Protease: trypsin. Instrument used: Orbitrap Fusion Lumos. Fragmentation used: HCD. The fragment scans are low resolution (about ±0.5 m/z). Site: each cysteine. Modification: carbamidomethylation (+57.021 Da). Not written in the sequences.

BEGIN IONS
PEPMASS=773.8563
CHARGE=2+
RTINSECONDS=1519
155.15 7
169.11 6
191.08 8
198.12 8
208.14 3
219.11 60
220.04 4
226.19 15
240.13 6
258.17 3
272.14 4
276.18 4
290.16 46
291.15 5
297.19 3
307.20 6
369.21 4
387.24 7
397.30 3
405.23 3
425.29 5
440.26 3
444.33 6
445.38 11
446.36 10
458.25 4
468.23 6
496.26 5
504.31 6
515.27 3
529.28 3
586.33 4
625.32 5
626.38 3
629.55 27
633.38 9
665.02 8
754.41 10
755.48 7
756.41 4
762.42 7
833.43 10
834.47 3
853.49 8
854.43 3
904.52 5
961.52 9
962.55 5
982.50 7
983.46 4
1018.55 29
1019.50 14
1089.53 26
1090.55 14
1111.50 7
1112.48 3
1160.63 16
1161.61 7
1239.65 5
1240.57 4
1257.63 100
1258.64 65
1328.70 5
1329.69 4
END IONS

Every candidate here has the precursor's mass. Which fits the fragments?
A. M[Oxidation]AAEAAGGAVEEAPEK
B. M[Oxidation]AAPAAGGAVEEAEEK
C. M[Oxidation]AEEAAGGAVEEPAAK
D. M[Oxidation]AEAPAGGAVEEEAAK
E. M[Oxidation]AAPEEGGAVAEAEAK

Choice B (M[Oxidation]AAPAAGGAVEEAEEK). Compare the matched b and y ions: 9 for A, 18 for B, 7 for C, 5 for D and 9 for E.

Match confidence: confident, 99%
Peak identities:
mz,ion
191.08,a2
219.11,b2
258.17,y2-18
272.14,b3-18
276.18,y2
290.16,b3
369.21,b4-18
405.23,y3
440.26,b5-18
529.28,b6
586.33,b7
625.32,b8-18
629.55,y13(2+)
665.02,y14(2+)
833.43,y7
834.47,y7 13C
904.52,y8
961.52,y9
962.55,y9 13C
1018.55,y10
1019.50,y10 13C
1089.53,y11
1090.55,y11 13C
1160.63,y12
1161.61,y12 13C
1239.65,y13-18
1257.63,y13
1258.64,y13 13C
1328.70,y14
1329.69,y14 13C